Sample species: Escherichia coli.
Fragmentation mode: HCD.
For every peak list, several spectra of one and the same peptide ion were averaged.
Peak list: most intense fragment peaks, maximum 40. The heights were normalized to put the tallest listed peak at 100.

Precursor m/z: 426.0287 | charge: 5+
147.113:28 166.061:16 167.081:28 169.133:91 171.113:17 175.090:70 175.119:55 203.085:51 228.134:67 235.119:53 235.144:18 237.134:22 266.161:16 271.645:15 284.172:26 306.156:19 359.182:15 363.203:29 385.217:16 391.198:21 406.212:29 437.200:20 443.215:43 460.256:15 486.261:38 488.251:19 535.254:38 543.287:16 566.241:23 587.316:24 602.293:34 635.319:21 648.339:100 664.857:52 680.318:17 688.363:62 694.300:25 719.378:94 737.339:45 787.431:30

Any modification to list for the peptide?
The answer is no.

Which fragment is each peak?
147.113 y1
284.172 y2
385.217 y3
587.316 y5
688.363 y6
787.431 y7
664.857 y12^2+
228.134 b3
391.198 b4
488.251 b5
602.293 b6
266.161 y2-H2O
363.203 a4
460.256 a5
306.156 int PHA
443.215 int PHAH

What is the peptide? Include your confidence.
AGVYPNPVPHAHVVTTTTHK [99%]

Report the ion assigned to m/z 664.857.
The peak at m/z 664.857 is the ion y12^2+, which here means the last 12 residues (PHAHVVTTTTHK), charge 2+.

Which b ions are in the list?
b3, b4, b5 and b6.

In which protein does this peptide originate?
Serine hydroxymethyltransferase (glyA, P0A825), residues 210 to 229.

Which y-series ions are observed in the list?
y1, y2, y3, y5, y6, y7 and y12.